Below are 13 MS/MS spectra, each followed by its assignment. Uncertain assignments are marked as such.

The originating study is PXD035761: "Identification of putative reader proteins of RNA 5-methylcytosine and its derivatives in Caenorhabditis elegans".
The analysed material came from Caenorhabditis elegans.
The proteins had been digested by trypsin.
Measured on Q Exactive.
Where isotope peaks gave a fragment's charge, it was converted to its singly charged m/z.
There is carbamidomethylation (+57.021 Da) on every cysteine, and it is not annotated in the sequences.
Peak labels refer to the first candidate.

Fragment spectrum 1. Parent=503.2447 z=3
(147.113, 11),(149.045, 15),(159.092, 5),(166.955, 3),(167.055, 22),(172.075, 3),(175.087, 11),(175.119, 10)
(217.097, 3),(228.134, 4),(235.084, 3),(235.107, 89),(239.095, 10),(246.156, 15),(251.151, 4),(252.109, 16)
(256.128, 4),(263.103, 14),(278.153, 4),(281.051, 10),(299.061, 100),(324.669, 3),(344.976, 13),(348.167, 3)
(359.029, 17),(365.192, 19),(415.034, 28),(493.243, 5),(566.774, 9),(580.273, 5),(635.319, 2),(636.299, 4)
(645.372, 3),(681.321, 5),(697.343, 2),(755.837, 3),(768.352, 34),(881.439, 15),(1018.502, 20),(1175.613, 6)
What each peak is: 147.113 [y1+], 278.153 [y2+], 493.243 [y4+], 580.273 [y5+], 681.321 [y6+], 768.352 [y7+], 881.439 [y8+], 1018.502 [y9+], 566.774 [y10++], 263.103 [b2+], 235.107 [a2+], 365.192 [internal LNH]
Likeliest peptide: DFLNHLSTSTNMK
Estimated probability: 99%
Runners-up: none found
Modifications: none
Bond coverage: 10 of 12

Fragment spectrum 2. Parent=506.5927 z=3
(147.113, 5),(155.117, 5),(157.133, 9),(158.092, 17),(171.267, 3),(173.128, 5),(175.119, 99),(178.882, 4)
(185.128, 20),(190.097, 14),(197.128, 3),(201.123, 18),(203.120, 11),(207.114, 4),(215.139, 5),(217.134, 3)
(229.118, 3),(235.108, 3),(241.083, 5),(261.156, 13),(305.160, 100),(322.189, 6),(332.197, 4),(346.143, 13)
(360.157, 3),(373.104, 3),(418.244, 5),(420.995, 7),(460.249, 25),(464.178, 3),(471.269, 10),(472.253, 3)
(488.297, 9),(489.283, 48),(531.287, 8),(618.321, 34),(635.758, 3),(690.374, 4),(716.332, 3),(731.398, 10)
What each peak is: 147.113 [y1+], 261.156 [y2+], 460.249 [y4+], 531.287 [y5+], 618.321 [y6+], 731.398 [y7+], 346.143 [b3+], 716.332 [b6+], 203.120 [a2+], 360.157 [internal MDL]
Likeliest peptide: VMDLQEALSAAQNK
Estimated probability: 99%
Runners-up: none found
Modifications: none
Bond coverage: 8 of 13

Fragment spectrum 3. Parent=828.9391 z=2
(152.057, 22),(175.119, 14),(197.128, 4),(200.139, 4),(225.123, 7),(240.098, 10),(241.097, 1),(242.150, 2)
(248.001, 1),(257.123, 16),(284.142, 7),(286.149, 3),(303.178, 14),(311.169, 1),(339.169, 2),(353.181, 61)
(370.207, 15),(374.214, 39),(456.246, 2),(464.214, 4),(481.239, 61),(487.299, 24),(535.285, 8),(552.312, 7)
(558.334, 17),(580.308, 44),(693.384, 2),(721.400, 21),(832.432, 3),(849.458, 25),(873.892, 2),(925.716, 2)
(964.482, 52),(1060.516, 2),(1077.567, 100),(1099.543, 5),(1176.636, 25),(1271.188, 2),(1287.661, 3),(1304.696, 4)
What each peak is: 175.119 [y1+], 303.178 [y2+], 374.214 [y3+], 487.299 [y4+], 558.334 [y5+], 721.400 [y6+], 849.458 [y7+], 964.482 [y8+], 1077.567 [y9+], 1176.636 [y10+], 1304.696 [y11+], 225.123 [b2+], 353.181 [b3+], 481.239 [b4+], 580.308 [b5+], 1099.543 [b9+], 286.149 [y2-NH3+], 832.432 [y7-NH3+], 1287.661 [y11-NH3+], 464.214 [b4-NH3+], 197.128 [a2+], 552.312 [a5+], 242.150 [internal LQ], 257.123 [internal QQ], 370.207 [internal LQQ], 456.246 [internal QVLD]
Likeliest peptide: (pyro)-QLQQVLDQYALAQR
Estimated probability: 99%
Runners-up: none found
Modifications: cyclisation to pyroglutamate on the N-terminus
Bond coverage: 12 of 13

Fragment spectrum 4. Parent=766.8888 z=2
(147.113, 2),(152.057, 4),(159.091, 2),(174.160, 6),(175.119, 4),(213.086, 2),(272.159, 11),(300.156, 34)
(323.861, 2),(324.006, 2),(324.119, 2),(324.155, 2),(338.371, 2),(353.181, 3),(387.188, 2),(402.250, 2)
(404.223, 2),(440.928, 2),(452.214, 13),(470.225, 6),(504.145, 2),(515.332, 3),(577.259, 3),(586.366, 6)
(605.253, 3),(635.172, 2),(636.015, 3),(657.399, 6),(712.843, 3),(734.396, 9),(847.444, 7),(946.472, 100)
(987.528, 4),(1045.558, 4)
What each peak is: 175.119 [y1+], 734.396 [y6+], 946.472 [y8+], 300.156 [b3+], 387.188 [b4+], 470.225 [b5-H2O+], 272.159 [a3+], 213.086 [internal PD]
Likeliest peptide: (ac)-SGLSTVPDNINFAR
Estimated probability: 90%
Runners-up: none found
Modifications: acetylation on the N-terminus
Bond coverage: 5 of 13

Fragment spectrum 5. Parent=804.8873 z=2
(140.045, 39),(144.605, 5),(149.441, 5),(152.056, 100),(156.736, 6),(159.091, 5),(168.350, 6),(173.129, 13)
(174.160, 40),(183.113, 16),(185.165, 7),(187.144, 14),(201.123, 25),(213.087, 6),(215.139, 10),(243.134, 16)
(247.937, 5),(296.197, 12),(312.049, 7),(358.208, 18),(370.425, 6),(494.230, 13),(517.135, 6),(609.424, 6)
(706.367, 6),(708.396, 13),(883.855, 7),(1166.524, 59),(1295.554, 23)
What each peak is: 494.230 [y4+], 706.367 [y6+], 1166.524 [y10+], 1295.554 [y11+], 201.123 [b2+], 183.113 [b2-H2O+], 296.197 [b3-H2O+], 173.129 [a2+]
Likeliest peptide: VTLETDEDLVSEMK
Estimated probability: 90%
Runners-up: none found
Modifications: none
Bond coverage: 5 of 13

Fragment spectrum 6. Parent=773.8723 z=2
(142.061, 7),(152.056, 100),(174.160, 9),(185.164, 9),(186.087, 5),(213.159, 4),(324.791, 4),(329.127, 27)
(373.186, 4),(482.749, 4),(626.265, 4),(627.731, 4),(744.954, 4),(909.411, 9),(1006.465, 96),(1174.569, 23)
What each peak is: 909.411 [y8+], 1006.465 [y9+], 1174.569 [y11+], 213.159 [b2+], 373.186 [b3+], 185.164 [a2+], 186.087 [internal NA], 329.127 [internal CPA]
Likeliest peptide: LVCPAPPMNADFSK
Estimated probability: 90%
Runners-up: none found
Modifications: only the fixed ones
Bond coverage: 4 of 13

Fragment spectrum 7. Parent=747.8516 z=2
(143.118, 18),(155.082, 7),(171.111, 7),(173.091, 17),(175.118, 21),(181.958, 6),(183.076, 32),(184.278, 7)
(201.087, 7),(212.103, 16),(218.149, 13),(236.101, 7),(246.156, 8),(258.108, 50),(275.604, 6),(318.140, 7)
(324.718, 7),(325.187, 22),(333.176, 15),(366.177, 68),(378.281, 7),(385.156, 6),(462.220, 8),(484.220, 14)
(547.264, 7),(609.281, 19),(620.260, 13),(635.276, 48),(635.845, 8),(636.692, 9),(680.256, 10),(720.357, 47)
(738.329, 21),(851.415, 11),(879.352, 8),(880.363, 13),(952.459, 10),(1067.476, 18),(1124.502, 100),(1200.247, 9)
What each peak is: 218.149 [y2+], 333.176 [y3+], 462.220 [y4+], 609.281 [y5+], 738.329 [y6+], 851.415 [y7+], 952.459 [y8+], 1067.476 [y9+], 1124.502 [y10+], 201.087 [b2+], 258.108 [b3+], 183.076 [b2-H2O+], 173.091 [a2+], 143.118 [internal GL-CO], 171.111 [internal GL]
Likeliest peptide: EAGLGDTIEFEDAK
Estimated probability: 99%
Runners-up: none found
Modifications: none
Bond coverage: 11 of 13

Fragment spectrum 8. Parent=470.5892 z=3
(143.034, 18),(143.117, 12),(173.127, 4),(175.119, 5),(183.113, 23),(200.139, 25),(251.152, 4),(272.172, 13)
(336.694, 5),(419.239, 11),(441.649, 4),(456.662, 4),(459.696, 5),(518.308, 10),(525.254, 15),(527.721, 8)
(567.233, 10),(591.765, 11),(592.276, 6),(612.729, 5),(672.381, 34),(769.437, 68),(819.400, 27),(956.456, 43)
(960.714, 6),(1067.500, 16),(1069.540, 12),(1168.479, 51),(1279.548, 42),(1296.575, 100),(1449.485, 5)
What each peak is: 175.119 [y1+], 272.172 [y2+], 419.239 [y3+], 518.308 [y4+], 819.400 [y7+], 956.456 [y8+], 1069.540 [y9+], 200.139 [a2+]
Likeliest peptide: NLIIHADDVFPR
Estimated probability: 99%
Runners-up: none found
Modifications: none
Bond coverage: 7 of 11

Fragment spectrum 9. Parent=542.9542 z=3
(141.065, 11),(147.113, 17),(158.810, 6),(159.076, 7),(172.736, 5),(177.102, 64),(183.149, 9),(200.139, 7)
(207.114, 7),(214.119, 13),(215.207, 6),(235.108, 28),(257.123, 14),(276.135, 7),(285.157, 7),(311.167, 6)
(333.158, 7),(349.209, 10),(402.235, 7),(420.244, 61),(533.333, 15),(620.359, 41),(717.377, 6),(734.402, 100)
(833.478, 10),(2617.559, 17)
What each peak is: 147.113 [y1+], 349.209 [y3+], 420.244 [y4+], 533.333 [y5+], 620.359 [y6+], 734.402 [y7+], 833.478 [y8+], 333.158 [b3+], 402.235 [y4-H2O+], 717.377 [y7-NH3+], 177.102 [a2+], 207.114 [internal SF-CO], 214.119 [internal VN], 235.108 [internal SF], 257.123 [internal QQ], 276.135 [internal FQ]
Likeliest peptide: GFQQVSFVNSIATTK
Estimated probability: 99%
Runners-up: none found
Modifications: none
Bond coverage: 8 of 14

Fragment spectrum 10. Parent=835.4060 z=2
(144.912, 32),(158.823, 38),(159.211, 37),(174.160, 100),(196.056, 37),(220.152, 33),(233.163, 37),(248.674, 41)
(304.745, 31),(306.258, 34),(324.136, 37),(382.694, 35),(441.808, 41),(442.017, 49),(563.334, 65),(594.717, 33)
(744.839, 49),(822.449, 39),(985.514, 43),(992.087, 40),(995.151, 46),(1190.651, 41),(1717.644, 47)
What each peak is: 563.334 [y5+], 822.449 [y8+], 985.514 [y9+]
Likeliest peptide: LYNYMYSTAPPPPR
Estimated probability: 60%
Runners-up: none found

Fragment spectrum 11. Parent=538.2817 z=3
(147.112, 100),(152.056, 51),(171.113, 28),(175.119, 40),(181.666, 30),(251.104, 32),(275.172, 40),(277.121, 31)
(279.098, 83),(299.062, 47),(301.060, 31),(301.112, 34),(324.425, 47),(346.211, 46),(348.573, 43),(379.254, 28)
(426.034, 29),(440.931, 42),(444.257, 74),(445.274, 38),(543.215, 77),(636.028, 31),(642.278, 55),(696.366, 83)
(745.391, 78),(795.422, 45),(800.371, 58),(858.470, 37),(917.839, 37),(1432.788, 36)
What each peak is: 147.112 [y1+], 275.172 [y2+], 346.211 [y3+], 445.274 [y4+], 745.391 [y7+], 858.470 [y8+], 543.215 [b5+], 642.278 [b6+], 301.112 [internal NDA]
Likeliest peptide: NNDQAVLLNDAVAQK
Estimated probability: 99%
Runners-up: none found
Modifications: none
Bond coverage: 8 of 14

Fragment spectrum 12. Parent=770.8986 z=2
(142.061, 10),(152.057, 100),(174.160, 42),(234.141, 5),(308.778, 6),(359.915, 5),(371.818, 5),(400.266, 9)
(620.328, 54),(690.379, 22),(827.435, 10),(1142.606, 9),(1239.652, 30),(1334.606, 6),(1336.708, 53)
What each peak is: 827.435 [y8+], 1142.606 [y11+], 1239.652 [y12+], 620.328 [y12++], 1336.708 [y13+]
Likeliest peptide: FGPPPFASAPQTAPR
Estimated probability: 90%
Runners-up: none found
Modifications: none
Bond coverage: 4 of 14

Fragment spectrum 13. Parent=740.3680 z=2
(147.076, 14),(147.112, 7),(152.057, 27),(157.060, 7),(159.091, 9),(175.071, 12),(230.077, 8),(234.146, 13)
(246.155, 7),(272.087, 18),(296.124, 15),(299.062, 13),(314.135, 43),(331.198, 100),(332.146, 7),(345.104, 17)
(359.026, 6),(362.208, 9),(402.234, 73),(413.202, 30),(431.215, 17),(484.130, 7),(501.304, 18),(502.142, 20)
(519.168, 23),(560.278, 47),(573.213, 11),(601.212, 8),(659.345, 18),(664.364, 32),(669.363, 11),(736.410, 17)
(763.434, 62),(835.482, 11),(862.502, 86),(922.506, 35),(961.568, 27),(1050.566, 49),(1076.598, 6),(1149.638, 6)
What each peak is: 147.112 [y1+], 234.146 [y2+], 331.198 [y3+], 402.234 [y4+], 501.304 [y5+], 664.364 [y6+], 763.434 [y7+], 862.502 [y8+], 961.568 [y9+], 1076.598 [y10+], 175.071 [b2+], 519.168 [b5+], 157.060 [b2-H2O+], 272.087 [b3-H2O+], 502.142 [b5-NH3+], 601.212 [b6-NH3+], 147.076 [a2+], 230.077 [internal DN], 345.104 [internal DND], 362.208 [internal VVY]
Likeliest peptide: SSDNDVVVYVAPSK
Estimated probability: 99%
Runners-up: none found
Modifications: none
Bond coverage: 11 of 13